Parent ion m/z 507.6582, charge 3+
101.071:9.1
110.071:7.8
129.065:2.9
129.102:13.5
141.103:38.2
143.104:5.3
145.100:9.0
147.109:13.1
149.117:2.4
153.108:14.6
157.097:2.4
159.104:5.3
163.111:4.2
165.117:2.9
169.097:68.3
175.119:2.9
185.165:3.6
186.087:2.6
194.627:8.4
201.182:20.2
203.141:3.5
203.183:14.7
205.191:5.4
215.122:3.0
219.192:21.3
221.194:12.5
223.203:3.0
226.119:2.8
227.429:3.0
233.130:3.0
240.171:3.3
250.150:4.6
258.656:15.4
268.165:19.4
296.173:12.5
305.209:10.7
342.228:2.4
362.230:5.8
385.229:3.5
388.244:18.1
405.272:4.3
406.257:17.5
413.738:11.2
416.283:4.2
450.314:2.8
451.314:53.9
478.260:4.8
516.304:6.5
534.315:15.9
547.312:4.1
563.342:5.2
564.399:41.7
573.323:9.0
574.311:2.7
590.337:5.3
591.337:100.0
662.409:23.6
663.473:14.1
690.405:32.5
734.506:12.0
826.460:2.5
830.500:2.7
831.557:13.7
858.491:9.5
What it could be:
1. (itraq8)-TQGVPAVLK(itraq8) (prob. 0.99)
Mods: an iTRAQ 8-plex tag on the N-terminus and an iTRAQ 8-plex tag on K9 | Chemical formula: C55[13C]14H121N17[15N]2O18 | Theoretical neutral mass: 1519.9547 Da | Precursor error: -1.3 ppm | Explained intensity: 66% | Bond coverage: 8 of 8 | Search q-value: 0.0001 | Neutral mass: 1519.953 Da | Order not fixed by the main ion series: none
Labelled peaks: 101.07 -> imm(Q); 129.10 -> internal-GV-CO; 141.10 -> internal-PA-CO; 157.10 -> internal-GV; 169.10 -> internal-PA; 186.09 -> internal-QG; 268.17 -> internal-VPA; 305.21 -> intact tag; 406.26 -> b1; 416.28 -> y5²⁺; 451.31 -> y1; 516.30 -> b2-H2O; 534.32 -> b2; 563.34 -> a3; 564.40 -> y2; 573.32 -> b3-H2O; 574.31 -> b3-NH3; 591.34 -> b3; 662.41 -> a4; 663.47 -> y3; 690.41 -> b4; 734.51 -> y4; 830.50 -> a6; 831.56 -> y5; 858.49 -> b6

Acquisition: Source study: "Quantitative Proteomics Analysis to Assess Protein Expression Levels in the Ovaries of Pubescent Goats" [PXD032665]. The sample comes from Capra hircus. Recorded for this sample: strain: Anhui white goat; material: ovary; itraq mix: prepubertal and pubertal ovaries. The proteins had been digested by trypsin. The mass spectrometer used for acquisition was Q Exactive HF.